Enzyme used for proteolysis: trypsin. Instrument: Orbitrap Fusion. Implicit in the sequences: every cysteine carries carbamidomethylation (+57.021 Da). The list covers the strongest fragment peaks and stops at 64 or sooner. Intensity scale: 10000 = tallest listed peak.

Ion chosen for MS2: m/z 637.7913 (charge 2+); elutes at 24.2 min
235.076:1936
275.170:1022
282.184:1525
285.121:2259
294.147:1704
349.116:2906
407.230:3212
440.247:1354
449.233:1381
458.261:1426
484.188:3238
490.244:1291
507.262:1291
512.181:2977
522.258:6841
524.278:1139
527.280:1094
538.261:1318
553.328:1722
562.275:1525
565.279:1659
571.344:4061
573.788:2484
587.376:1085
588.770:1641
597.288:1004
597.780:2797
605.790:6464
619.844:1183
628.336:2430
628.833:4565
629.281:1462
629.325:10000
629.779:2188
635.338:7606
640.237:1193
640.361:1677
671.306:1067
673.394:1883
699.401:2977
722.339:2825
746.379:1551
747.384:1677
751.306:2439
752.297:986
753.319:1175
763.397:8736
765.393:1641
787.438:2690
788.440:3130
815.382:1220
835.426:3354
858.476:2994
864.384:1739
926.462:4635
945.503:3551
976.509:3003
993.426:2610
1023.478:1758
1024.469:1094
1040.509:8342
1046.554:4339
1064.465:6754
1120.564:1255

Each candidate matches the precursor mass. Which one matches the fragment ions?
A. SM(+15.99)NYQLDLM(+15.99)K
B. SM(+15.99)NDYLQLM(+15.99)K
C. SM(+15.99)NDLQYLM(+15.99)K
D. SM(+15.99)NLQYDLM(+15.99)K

SM(+15.99)NYQLDLM(+15.99)K, listed as A. Looking at matched b and y ions, we get 12 for A, 6 for B, 6 for C and 8 for D.

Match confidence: 99%
Annotated peaks: 235.076 [b2] | 294.147 [y2] | 349.116 [b3] | 407.230 [y3] | 458.261 [y4-64] | 512.181 [b4] | 522.258 [y4] | 571.344 [y5-64] | 605.790 [parent-64^2] | 629.281 [parent-17^2] | 629.779 [parent-17^2 M+1] | 635.338 [y5] | 640.237 [b5] | 699.401 [y6-64] | 746.379 [y6-17] | 753.319 [b6] | 763.397 [y6] | 926.462 [y7] | 976.509 [y8-64] | 1023.478 [y8-17] | 1040.509 [y8] | 1064.465 [b9-64]
Likely also present: NLTSANSINIAR [z=2] - 673.394 [y6] | 787.438 [y7] | 858.476 [y8] | 945.503 [y9] | 1046.554 [y10]